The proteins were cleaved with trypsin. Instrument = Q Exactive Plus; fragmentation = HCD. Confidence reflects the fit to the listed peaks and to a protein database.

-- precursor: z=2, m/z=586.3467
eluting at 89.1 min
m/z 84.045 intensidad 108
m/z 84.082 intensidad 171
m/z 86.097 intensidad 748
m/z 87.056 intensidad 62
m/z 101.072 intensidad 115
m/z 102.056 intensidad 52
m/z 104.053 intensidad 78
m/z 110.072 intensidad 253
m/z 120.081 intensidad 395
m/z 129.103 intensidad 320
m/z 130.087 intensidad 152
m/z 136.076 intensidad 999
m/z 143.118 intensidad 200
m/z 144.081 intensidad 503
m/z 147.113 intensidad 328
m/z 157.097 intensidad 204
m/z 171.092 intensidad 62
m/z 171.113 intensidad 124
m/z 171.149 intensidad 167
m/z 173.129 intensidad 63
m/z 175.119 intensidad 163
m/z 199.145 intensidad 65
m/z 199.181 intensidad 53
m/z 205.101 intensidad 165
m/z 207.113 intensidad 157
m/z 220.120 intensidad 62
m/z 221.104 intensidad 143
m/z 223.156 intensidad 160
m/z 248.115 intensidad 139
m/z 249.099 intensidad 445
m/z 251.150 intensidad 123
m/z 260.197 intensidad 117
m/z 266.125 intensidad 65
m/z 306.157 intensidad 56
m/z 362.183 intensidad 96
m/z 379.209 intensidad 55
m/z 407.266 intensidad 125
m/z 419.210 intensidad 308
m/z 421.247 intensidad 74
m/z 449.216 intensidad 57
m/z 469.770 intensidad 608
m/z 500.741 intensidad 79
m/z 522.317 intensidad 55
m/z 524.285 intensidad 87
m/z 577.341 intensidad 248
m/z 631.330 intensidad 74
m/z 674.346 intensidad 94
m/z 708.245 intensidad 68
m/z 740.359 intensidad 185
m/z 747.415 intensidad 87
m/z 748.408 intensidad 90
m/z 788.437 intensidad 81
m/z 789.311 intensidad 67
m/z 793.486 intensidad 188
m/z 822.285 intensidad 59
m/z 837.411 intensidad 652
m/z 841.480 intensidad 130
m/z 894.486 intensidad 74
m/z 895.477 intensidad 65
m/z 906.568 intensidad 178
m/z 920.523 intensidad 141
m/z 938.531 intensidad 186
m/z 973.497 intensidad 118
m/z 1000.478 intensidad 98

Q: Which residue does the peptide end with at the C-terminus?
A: K (lysine).

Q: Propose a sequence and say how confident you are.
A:
1) QHLSSIVFIK (confidence 0.99)

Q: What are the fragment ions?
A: y1 = 147.113, y2 = 260.197, y3 = 407.266, y7 = 793.486, y8 = 906.568, y9(2+) = 522.317, b2 = 266.125, b3 = 379.209, y1-H2O = 129.103, y1-NH3 = 130.087, b2-H2O = 248.115, b2-NH3 = 249.099, b3-NH3 = 362.183, b4-NH3 = 449.216, b7-H2O = 747.415, b8-H2O = 894.486, b8-NH3 = 895.477, a1 = 101.072, p-H2O(2+) = 577.341, Imm-Q-NH3 = 84.045, Imm-K-NH3 = 84.082, Imm-L/I = 86.097, Imm-H = 110.072, Imm-F = 120.081